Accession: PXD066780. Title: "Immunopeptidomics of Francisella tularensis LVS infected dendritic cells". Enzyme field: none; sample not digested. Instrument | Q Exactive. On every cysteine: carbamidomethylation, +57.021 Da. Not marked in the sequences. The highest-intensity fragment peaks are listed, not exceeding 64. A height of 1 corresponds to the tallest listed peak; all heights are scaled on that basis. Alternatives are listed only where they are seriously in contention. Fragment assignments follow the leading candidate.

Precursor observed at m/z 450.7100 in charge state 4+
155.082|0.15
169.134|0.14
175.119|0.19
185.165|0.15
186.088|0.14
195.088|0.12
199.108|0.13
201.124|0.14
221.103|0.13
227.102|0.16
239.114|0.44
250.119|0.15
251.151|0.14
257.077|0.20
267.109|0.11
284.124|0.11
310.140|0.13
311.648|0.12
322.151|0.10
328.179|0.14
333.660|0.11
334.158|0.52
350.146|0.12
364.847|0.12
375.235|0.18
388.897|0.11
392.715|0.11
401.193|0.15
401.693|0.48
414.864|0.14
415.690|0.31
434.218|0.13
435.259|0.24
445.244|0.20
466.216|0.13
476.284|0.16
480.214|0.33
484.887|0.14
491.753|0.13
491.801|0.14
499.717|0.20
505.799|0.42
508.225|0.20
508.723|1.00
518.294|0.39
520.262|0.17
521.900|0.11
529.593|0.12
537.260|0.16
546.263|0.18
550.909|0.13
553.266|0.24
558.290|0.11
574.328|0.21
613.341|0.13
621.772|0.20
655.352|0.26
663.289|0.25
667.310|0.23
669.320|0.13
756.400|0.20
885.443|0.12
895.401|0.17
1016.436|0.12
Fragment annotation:
  558.290 y5
  553.266 b4
  667.310 b5
  334.158 b5++
  415.690 b6++
  480.214 b7++
  1016.436 b8
  508.723 b8++
  621.772 b10++
  201.124 y2-H2O
  669.320 y6-H2O
  499.717 b8-H2O++
  663.289 b11-H2O++
  284.124 int EGP
Assignment: VCRHNYEGPETHTSL [very likely, 90%]
Molecular formula: C75H114N24O26S
Backbone bonds with an ion: 6 of 14
Measured neutral mass: 1798.811 Da